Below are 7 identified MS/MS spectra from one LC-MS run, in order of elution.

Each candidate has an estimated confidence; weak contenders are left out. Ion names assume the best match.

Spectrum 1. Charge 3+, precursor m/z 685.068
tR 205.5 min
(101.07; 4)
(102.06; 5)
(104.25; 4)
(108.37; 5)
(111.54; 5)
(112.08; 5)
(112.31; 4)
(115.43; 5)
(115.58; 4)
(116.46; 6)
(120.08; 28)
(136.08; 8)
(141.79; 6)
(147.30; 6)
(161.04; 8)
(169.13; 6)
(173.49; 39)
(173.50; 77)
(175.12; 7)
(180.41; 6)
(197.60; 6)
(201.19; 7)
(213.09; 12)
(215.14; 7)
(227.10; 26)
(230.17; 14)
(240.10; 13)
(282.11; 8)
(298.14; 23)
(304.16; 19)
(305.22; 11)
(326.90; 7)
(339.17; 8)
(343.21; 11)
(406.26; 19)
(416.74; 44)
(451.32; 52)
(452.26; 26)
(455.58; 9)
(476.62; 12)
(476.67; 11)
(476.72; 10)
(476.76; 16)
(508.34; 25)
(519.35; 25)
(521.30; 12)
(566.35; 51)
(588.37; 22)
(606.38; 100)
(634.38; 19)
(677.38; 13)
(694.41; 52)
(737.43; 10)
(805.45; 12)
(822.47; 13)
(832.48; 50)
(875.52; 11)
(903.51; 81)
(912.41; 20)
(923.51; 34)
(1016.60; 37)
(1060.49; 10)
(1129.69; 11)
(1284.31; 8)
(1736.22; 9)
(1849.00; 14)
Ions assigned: imm(Q) 101.07; imm(E) 102.06; internal LT 215.14; internal PE 227.10; internal PEA 298.14; tag ion 305.22; b(1)+ 406.26; y(1)+ 451.32; b(2)+ 519.35; y(2)+ 566.35; b(3)-H2O+ 588.37; b(3)+ 606.38; y(3)-NH3+ 677.38; y(3)+ 694.41; y(4)-NH3+ 805.45; y(4)+ 822.47; b(5)+ 832.48; a(6)+ 875.52; b(6)+ 903.51; y(5)+ 923.51; b(7)+ 1016.60; b(8)+ 1129.69
Peptide candidates: {"[TMTpro]-TISPEALLTQQDK[TMTpro] with an M+1 precursor": 0.99}
Neutral mass: 2052.182 Da (M+1 peak)

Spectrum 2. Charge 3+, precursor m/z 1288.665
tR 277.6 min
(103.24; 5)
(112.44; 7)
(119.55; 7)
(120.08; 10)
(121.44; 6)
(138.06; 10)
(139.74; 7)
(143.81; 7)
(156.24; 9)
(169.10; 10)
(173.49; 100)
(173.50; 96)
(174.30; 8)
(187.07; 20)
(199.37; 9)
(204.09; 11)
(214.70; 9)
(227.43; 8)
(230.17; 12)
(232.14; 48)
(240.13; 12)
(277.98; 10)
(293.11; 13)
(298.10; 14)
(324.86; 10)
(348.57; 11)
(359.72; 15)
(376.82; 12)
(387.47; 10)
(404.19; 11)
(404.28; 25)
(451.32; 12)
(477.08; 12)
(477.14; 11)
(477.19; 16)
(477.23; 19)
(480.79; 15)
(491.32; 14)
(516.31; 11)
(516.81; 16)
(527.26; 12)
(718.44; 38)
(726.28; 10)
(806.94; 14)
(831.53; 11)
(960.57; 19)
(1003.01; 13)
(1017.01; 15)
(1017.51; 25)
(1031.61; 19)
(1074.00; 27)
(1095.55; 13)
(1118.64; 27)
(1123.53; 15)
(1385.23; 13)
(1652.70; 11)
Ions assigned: imm(F) 120.08; y(2)+ 232.14; y(4)+ 404.19; b(1)+ 404.28; b(2)+ 491.32; b(4)+ 718.44; b(5)+ 831.53; b(6)+ 960.57; b(7)+ 1031.61; b(8)+ 1118.64
Peptide candidates: {"[TMTpro]-VSVQLEASPAFLAVPEK[TMTpro]EQETYC[Carbamidomethyl]IC[Carbamidomethyl]GN[Deamidated]GR with an M+2 precursor": 0.90}
Neutral mass: 3862.973 Da (M+2 peak)

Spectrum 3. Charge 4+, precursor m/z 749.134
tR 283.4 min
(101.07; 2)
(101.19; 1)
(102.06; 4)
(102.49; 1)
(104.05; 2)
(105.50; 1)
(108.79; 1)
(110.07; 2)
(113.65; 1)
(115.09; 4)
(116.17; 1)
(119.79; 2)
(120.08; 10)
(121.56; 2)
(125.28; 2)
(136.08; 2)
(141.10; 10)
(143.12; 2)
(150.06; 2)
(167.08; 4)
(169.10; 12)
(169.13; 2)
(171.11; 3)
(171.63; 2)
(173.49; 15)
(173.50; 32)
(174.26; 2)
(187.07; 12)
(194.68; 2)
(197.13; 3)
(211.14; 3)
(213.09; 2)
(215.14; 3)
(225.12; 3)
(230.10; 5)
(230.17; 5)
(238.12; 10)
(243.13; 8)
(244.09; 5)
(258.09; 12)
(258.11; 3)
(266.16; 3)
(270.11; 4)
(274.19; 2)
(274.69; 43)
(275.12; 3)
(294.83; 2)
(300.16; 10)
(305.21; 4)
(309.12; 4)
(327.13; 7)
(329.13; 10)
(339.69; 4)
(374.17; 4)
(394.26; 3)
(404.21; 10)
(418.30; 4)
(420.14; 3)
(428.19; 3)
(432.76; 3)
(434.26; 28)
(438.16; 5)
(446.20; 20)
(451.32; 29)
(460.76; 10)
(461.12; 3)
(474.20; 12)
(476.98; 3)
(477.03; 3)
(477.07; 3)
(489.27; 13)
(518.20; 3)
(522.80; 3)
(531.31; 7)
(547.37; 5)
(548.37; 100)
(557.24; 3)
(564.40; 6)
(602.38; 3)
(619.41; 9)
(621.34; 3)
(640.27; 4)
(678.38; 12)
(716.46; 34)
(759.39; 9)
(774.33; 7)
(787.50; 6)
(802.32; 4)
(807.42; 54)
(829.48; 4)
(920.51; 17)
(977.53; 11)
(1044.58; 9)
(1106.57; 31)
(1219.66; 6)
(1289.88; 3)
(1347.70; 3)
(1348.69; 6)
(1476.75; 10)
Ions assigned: imm(Q) 101.07; imm(E) 102.06; imm(F) 120.08; internal AP-CO 141.10; internal LG-CO 143.12; internal AP 169.10; internal LG 171.11; internal GE 187.07; internal PN[Deamidated] 213.09; internal EL-CO 215.14; internal EL-H2O 225.12; internal PC[Carbamidomethyl]-CO 230.10; internal EL 243.13; internal PC[Carbamidomethyl] 258.09; internal PN[Deamidated]G 270.11; y(2)++ 274.69; internal ELG 300.16; tag ion 305.21; internal PN[Deamidated]GG 327.13; internal PC[Carbamidomethyl]A 329.13; internal PFE 374.17; y(5)++ 394.26; b(1)+ 434.26; y(1)+ 451.32; internal PN[Deamidated]GGF 474.20; y(7)++ 522.80; b(2)+ 531.31; y(2)+ 548.37; y(3)+ 619.41; b(3)+ 678.38; y(4)+ 716.46; y(12)++ 759.39; y(5)+ 787.50; b(4)+ 807.42; b(5)+ 920.51; b(6)+ 977.53; y(7)+ 1044.58; b(7)+ 1106.57; b(8)+ 1219.66; b(9)+ 1348.69; b(10)+ 1476.75
Peptide candidates: {"[TMTpro]-EPFELGELEQPN[Deamidated]GGFPC[Carbamidomethyl]APAPK[TMTpro]": 0.90}
Neutral mass: 2992.507 Da

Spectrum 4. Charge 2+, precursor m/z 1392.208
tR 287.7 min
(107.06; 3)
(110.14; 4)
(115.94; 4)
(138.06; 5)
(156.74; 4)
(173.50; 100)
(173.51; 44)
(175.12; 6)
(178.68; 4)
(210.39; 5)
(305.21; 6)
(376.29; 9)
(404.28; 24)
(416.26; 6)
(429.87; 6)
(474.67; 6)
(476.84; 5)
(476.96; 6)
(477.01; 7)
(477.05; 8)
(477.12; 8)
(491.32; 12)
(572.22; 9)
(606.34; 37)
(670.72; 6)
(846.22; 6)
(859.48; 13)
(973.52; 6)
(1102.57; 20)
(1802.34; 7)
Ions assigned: y(1)+ 175.12; tag ion 305.21; a(1)+ 376.29; b(1)+ 404.28; y(4)+ 416.26; b(2)+ 491.32; b(3)+ 606.34; y(8)+ 859.48; y(9)+ 973.52; y(10)+ 1102.57
Peptide candidates: {"[TMTpro]-VSN[Deamidated]GAGSMSVSLVADENPFAQGALR with an M+1 precursor": 0.90}
Neutral mass: 2782.401 Da (M+1 peak)

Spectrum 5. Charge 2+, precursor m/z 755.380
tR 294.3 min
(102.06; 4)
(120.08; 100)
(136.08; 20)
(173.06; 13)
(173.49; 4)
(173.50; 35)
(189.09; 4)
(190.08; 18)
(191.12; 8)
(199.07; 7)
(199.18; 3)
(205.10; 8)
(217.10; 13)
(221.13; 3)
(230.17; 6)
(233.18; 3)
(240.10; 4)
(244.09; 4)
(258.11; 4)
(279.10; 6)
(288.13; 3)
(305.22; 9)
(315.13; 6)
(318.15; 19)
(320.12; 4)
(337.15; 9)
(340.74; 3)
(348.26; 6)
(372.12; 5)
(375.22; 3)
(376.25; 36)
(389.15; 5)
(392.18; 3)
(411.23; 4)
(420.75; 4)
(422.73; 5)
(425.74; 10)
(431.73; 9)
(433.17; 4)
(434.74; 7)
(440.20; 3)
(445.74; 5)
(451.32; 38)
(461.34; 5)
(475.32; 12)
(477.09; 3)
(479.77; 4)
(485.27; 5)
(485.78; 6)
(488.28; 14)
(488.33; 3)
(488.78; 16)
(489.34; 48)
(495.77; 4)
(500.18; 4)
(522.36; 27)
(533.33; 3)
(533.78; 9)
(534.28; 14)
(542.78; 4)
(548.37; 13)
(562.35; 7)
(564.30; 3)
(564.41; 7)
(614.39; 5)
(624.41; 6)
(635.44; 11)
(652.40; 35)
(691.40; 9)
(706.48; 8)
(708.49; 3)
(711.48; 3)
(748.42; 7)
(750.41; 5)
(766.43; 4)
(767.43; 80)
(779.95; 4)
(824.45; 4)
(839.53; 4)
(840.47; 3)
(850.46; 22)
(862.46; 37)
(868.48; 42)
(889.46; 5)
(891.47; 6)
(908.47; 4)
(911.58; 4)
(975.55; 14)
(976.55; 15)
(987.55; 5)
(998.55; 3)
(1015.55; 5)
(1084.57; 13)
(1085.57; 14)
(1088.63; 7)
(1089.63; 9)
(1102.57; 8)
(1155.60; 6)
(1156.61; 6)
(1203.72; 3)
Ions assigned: imm(F) 120.08; imm(Y) 136.08; y(2)-NH3+ 173.06; y(2)+ 190.08; internal FG 205.10; internal YD 279.10; tag ion 305.22; y(3)-NH3+ 320.12; y(3)+ 337.15; a(1)+ 348.26; b(1)+ 376.25; internal LYD 392.18; a(2)+ 461.34; b(2)+ 489.34; a(3)+ 624.41; b(3)+ 652.40; b(4)+ 767.43; b(5)-H2O+ 850.46; b(5)+ 868.48; a(6)+ 987.55; b(6)+ 1015.55; b(7)-H2O+ 1084.57; b(7)-H2O+ 13C 1085.57; b(7)+ 1102.57; b(8)-H2O+ 1155.60; b(8)-H2O+ 13C 1156.61
Peptide candidates: {"[TMTpro]-ALYDTFSAFGN": 0.99}
Neutral mass: 1508.745 Da

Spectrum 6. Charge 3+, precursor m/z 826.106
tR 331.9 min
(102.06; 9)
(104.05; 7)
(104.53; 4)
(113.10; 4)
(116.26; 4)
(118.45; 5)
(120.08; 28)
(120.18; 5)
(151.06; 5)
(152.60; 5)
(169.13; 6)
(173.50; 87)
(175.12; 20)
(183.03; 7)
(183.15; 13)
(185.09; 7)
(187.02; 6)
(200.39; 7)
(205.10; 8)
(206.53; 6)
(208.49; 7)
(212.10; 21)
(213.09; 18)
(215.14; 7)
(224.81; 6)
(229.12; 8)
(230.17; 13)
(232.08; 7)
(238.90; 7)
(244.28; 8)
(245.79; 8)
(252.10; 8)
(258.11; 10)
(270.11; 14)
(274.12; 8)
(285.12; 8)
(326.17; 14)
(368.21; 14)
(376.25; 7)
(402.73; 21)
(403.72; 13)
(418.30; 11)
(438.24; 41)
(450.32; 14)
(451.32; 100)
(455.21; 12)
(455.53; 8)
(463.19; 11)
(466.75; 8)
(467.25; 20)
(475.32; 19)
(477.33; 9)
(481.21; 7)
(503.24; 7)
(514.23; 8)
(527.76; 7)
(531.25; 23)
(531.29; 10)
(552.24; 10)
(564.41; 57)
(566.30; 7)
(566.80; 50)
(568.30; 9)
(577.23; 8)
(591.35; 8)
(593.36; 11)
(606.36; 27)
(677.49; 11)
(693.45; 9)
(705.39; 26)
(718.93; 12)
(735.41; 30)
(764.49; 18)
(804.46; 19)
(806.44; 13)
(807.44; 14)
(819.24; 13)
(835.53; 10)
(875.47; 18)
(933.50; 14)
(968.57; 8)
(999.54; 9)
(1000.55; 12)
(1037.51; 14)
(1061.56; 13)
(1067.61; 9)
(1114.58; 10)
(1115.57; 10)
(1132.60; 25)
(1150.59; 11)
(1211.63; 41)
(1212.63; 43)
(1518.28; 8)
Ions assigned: imm(E) 102.06; imm(M) 104.05; y(1)+ 175.12; b(1)+ 376.25; b(2)+ 475.32; y(5)-NH3+ 514.23; y(5)+ 531.25; b(3)+ 606.36; b(4)+ 735.41; b(5)+ 806.44; b(5)+ 13C 807.44; y(9)+ 999.54; y(9)+ 13C 1000.55; b(7)+ 1037.51; y(10)+ 1114.58; b(8)+ 1150.59; y(11)+ 1211.63; y(11)+ 13C 1212.63
Peptide candidates: {"[TMTpro]-AVMEAC[Carbamidomethyl]ALLPDLEILPSGDR with an M+2 precursor": 0.99}
Neutral mass: 2475.296 Da (M+2 peak)

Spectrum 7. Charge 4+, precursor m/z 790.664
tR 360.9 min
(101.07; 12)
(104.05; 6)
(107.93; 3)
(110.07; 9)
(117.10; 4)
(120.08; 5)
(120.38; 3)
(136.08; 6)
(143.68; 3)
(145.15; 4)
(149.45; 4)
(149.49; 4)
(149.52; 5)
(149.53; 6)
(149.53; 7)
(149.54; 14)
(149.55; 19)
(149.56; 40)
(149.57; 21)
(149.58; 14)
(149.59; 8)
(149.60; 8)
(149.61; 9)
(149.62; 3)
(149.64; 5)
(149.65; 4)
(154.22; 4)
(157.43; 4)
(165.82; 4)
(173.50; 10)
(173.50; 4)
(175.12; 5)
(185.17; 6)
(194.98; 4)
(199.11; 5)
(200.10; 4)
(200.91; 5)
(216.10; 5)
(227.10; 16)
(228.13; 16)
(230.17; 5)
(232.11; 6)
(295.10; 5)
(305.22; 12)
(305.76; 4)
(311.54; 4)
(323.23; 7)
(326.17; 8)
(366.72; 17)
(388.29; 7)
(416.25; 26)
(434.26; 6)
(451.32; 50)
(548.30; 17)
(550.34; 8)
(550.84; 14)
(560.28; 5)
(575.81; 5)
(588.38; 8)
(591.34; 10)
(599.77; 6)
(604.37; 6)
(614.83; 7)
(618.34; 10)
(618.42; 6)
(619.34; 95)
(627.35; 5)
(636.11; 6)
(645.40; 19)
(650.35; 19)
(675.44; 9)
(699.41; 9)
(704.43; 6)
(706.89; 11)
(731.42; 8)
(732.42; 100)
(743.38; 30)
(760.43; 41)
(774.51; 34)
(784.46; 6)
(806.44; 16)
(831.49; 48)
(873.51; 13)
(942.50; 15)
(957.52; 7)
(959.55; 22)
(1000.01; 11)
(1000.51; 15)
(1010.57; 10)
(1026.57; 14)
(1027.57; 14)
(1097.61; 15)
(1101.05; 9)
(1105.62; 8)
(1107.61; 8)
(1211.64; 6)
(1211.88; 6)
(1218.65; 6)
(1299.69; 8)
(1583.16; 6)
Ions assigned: imm(Q) 101.07; imm(M) 104.05; imm(H) 110.07; internal QA 200.10; internal SQ 216.10; internal VQ 228.13; tag ion 305.22; b(1)+ 434.26; y(1)+ 451.32; b(2)+ 548.30; y(2)+ 588.38; a(3)+ 591.34; y(8)++ 614.83; b(3)+ 619.34; y(3)+ 645.40; y(9)++ 650.35; a(4)+ 704.43; y(10)++ 706.89; b(4)+ 732.42; y(4)+ 760.43; y(12)++ 806.44; b(5)+ 831.49; y(5)+ 873.51; y(15)++ 942.50; b(6)+ 959.55; y(16)++ 1000.01; y(16)++ 13C 1000.51; y(6)+ 1010.57; y(7)+ 1097.61; y(18)++ 1101.05; y(9)+ 1299.69
Peptide candidates: {"[TMTpro]-ENALVQMADGSQAQLAMSHLN[Deamidated]GHK[TMTpro]": 0.99}
Neutral mass: 3158.627 Da

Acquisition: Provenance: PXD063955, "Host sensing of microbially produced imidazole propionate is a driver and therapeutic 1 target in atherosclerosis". The sample originates from Mus musculus. The enzyme used for digestion was trypsin. Mass spectrometer: Orbitrap Fusion. Fragmentation method: HCD.